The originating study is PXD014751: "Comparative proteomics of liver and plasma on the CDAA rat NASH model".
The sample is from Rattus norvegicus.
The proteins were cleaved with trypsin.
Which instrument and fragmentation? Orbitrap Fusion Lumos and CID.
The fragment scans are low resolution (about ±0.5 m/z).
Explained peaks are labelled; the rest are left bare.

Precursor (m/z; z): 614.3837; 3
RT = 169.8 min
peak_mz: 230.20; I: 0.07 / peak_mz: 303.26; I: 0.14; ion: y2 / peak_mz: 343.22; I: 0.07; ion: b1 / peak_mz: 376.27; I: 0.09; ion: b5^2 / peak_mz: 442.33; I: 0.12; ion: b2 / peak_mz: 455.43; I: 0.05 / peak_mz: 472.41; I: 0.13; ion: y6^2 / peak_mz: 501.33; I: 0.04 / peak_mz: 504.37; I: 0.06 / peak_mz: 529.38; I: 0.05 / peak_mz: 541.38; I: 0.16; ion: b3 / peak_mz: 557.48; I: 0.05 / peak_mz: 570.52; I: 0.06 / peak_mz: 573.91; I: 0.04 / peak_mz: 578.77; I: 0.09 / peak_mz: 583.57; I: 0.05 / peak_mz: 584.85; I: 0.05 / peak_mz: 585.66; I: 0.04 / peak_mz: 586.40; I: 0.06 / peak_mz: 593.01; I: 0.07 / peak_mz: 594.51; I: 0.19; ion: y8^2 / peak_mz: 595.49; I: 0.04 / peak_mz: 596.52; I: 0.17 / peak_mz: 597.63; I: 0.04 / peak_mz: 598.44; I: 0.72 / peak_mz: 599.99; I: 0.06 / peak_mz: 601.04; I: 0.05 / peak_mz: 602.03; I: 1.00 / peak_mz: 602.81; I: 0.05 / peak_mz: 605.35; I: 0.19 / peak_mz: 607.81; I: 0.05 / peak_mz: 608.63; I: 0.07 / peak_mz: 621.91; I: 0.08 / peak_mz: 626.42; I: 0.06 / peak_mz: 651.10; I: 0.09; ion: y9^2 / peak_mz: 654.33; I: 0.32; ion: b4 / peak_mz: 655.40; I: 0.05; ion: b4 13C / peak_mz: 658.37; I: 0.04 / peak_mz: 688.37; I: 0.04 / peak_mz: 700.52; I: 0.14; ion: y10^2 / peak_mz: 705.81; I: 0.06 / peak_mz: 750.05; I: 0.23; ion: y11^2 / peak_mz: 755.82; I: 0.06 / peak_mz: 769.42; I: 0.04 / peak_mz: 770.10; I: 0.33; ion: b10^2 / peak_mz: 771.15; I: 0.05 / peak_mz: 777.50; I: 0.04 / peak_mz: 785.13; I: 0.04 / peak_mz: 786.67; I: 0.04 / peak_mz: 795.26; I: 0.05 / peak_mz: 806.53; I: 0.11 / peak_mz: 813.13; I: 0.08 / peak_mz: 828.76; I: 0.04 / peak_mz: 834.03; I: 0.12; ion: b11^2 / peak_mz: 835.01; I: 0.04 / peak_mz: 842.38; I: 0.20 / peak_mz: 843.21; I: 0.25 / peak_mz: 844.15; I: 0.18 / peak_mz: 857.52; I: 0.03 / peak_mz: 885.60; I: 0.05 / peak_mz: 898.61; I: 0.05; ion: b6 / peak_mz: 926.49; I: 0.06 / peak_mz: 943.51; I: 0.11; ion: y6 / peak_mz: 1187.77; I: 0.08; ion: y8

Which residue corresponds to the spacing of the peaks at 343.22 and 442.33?
The interval measures 99.11 and matches valine (V), residue mass 99.07.

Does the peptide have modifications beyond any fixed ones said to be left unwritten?
Yes, the peptide bears a TMT 6/10/11-plex tag on the N-terminus and a TMT 6/10/11-plex tag on K9.

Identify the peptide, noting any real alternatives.
(tmt)-LVVLPFPGK(tmt)EQR
Chance of being right: 0.99

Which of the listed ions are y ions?
y2, y6, y8, y9, y10 and y11.

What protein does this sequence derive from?
Fetuin-B (Fetub, Q9QX79), residues 354 to 365.